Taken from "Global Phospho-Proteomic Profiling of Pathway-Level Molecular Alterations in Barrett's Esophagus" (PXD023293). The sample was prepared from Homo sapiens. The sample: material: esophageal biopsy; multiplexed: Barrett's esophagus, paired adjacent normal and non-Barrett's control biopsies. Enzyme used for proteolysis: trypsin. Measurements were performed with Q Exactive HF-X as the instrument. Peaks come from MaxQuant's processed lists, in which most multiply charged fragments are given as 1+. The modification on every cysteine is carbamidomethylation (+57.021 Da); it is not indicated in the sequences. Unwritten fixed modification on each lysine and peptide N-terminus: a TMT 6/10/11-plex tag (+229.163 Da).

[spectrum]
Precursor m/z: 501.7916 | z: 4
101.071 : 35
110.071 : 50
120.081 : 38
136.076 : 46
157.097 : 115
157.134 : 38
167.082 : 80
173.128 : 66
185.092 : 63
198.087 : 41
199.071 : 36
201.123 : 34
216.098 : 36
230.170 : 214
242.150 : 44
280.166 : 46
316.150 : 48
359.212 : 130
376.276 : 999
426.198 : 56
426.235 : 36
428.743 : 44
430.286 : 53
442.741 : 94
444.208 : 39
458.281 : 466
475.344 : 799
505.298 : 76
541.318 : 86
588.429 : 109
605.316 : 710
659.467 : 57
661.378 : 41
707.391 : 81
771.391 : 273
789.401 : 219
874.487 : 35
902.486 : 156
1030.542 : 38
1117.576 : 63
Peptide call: EVM(ox)PSIQSLDALVK (99%)
Elemental formula: C83[13C]8H156N18[15N]2O27S
Theoretical neutral mass: 2003.1379 Da
Error: -0.3 ppm
Backbone bonds with an ion: 11 of 13
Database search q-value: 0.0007
Protein's organism: Homo sapiens
Neutral mass: 2003.137 Da
Residues whose order the peaks leave open: P4-S5, L9-D10
Peak assignments: 376.28 (y1), 475.34 (y2), 605.32 (b3), 458.28 (b2), 771.39 (b5-H2O), 789.40 (b5), 230.17 (cleaved tag), 902.49 (b6), 359.21 (b1), 157.10 (internal PS-CO), 588.43 (y3), 541.32 (b3-CH4SO), 167.08 (internal PS-H2O), 173.13 (internal SI-CO), 185.09 (internal PS), 1117.58 (b8), 659.47 (y4), 430.29 (a2), 316.15 (internal SLD), 242.15 (internal IQ), 198.09 (internal QS-H2O), 444.21 (internal QSLD), 1030.54 (b7), 216.10 (internal QS), 426.24 (internal PSIQ), 874.49 (a6), 101.07 (immonium Q), 201.12 (internal SI)